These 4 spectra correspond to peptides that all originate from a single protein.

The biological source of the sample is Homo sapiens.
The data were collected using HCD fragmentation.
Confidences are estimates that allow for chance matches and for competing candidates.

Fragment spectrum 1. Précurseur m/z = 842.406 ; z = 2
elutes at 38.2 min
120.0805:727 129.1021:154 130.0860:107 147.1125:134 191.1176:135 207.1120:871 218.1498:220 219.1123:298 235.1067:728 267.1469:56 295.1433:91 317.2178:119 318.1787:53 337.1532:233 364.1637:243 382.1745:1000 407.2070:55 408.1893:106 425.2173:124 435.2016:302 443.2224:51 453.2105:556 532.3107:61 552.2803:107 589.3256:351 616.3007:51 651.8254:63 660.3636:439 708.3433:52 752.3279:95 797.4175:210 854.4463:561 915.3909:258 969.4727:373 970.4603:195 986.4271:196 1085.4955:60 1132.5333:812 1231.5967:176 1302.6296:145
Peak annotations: 382.1745 = b3, 207.1120 = a2, 1132.5333 = y11, 235.1067 = b2, 120.0805 = immonium F, 854.4463 = y9, 453.2105 = b4, 660.3636 = y7, 969.4727 = y10, 589.3256 = y6, 435.2016 = b4-H2O, 219.1123 = internal-FA, 364.1637 = b3-H2O, 218.1498 = y2, 797.4175 = y8, 1231.5967 = y12, 129.1021 = y1-H2O, 1302.6296 = y13, 191.1176 = internal-FA-CO, 147.1125 = y1, 425.2173 = a4, 317.2178 = y3, 552.2803 = b5, 130.0860 = y1-NH3, 295.1433 = internal-FF, 651.8254 = y13++, 532.3107 = y5, 267.1469 = internal-FF-CO, 318.1787 = internal-FAV, 616.3007 = y12++
Ranked matches:
1. SFFAVYDGHAGSQVAK 99%

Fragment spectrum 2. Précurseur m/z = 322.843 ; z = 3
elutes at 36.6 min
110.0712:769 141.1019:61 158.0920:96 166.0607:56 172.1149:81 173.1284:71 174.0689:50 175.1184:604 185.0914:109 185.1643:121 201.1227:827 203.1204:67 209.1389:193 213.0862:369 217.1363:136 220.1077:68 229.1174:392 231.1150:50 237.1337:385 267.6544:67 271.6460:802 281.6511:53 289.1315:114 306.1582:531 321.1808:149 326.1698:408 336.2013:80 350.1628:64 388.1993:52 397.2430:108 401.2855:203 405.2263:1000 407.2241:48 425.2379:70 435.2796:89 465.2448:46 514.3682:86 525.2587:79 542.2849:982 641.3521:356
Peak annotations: 405.2263 = y3, 542.2849 = y4, 201.1227 = internal-DL-CO, 271.6460 = y4++, 110.0712 = immonium H, 175.1184 = y1, 306.1582 = y2, 326.1698 = b3, 229.1174 = internal-DL, 237.1337 = internal-VH, 213.0862 = b2, 641.3521 = y5, 209.1389 = internal-VH-CO, 321.1808 = y5++, 289.1315 = y2-NH3, 185.0914 = a2, 397.2430 = a4, 158.0920 = y1-NH3, 336.2013 = internal-VHV, 525.2587 = y4-NH3, 425.2379 = b4, 203.1204 = internal-VM-CO, 281.6511 = b5++, 388.1993 = y3-NH3, 231.1150 = internal-VM, 407.2241 = b4-H2O, 465.2448 = internal-DLVH
Ranked matches:
1. PDLVHVMR 99%

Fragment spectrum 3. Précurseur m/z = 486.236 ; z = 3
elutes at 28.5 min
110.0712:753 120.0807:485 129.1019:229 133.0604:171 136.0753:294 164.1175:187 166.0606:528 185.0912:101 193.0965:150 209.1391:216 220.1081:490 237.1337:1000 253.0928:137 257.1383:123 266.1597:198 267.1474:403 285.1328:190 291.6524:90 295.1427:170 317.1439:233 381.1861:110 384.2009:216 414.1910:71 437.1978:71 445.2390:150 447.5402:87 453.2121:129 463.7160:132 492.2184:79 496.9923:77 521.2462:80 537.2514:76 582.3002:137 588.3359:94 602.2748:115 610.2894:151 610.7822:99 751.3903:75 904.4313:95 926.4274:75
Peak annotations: 237.1337 = b2, 110.0712 = immonium H, 120.0807 = immonium F, 267.1474 = internal-FF-CO, 317.1439 = y3, 384.2009 = b3, 209.1391 = a2, 266.1597 = internal-HK, 285.1328 = internal-HF, 133.0604 = y1, 295.1427 = internal-FF, 445.2390 = y4, 582.3002 = y5, 253.0928 = internal-DH, 463.7160 = y8++, 453.2121 = y11+++, 257.1383 = internal-HF-CO, 602.2748 = y10-NH3++, 381.1861 = internal-DHK, 185.0912 = internal-PS, 610.7822 = y10++, 291.6524 = y5++, 537.2514 = y9++, 926.4274 = y8
Ranked matches:
1. VHFFTQDHKPSN 99%

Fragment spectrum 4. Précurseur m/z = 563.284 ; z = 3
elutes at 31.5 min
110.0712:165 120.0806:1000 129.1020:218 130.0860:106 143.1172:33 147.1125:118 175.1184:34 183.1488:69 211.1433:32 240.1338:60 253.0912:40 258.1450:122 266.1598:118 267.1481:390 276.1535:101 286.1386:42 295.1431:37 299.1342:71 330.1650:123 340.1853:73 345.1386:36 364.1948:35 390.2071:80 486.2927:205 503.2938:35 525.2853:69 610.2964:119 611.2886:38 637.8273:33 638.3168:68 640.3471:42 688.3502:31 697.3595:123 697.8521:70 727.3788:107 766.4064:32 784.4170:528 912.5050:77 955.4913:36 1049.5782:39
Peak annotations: 120.0806 = immonium F, 784.4170 = y7, 267.1481 = a2, 129.1020 = y1-H2O, 486.2927 = y4, 110.0712 = immonium H, 697.3595 = y12++, 258.1450 = y2-H2O, 266.1598 = internal-HK, 147.1125 = y1, 130.0860 = y1-NH3, 276.1535 = y2, 912.5050 = y8, 340.1853 = internal-PLE, 299.1342 = internal-PSN, 697.8521 = b12-H2O++, 525.2853 = y9++, 183.1488 = internal-PL-CO, 638.3168 = y11-NH3++, 253.0912 = internal-DH, 1049.5782 = y9, 295.1431 = b2, 345.1386 = internal-TQD, 637.8273 = y11-H2O++, 766.4064 = y7-H2O, 211.1433 = internal-PL, 688.3502 = y12-H2O++
Ranked matches:
1. FFTQDHKPSNPLEK 99%

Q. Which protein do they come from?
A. Protein phosphatase 1A (PPM1A, P35813).

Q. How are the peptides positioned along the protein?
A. SFFAVYDGHAGSQVAK (54-69), VHFFTQDHKPSN (157-168), FFTQDHKPSNPLEK (159-172), PDLVHVMR (328-335).

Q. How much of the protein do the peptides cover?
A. Coverage by residue: 40 of 382 (10%).